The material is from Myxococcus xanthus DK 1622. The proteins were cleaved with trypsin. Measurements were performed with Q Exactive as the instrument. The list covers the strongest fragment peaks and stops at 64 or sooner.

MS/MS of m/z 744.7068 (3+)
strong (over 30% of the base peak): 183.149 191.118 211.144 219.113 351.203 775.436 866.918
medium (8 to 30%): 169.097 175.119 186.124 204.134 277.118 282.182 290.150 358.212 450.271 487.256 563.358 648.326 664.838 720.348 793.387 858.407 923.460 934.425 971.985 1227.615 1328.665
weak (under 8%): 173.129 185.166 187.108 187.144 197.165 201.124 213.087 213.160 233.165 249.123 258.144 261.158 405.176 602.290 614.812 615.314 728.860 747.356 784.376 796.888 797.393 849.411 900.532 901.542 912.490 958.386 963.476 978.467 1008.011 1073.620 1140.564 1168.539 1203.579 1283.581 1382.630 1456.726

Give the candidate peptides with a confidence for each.
* AFAPIFEQTSNNHPDIVFGK | 99%

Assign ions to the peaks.
204.134 is y2, 351.203 is y3, 450.271 is y4, 563.358 is y5, 282.182 is y5 2+, 775.436 is y7, 912.490 is y8, 1227.615 is y11, 1328.665 is y12, 664.838 is y12 2+, 1456.726 is y13, 728.860 is y13 2+, 793.387 is y14 2+, 866.918 is y15 2+, 923.460 is y16 2+, 971.985 is y17 2+, 648.326 is y17 3+, 219.113 is b2, 290.150 is b3, 186.124 is y2-H2O, 187.108 is y2-NH3, 784.376 is y14-H2O 2+, 858.407 is y15-NH3 2+, 963.476 is y17-NH3 2+, 191.118 is a2, 169.097 is int(AP), 183.149 is int(PI-CO), 185.166 is int(IV-CO), 211.144 is int(PI), 213.087 is int(PD), 213.160 is int(IV), 233.165 is int(IF-CO), 249.123 is int(FE-CO), 261.158 is int(IF), 277.118 is int(FE), 358.212 is int(PIF), 405.176 is int(FEQ), 487.256 is int(PIFE), 615.314 is int(PIFEQ)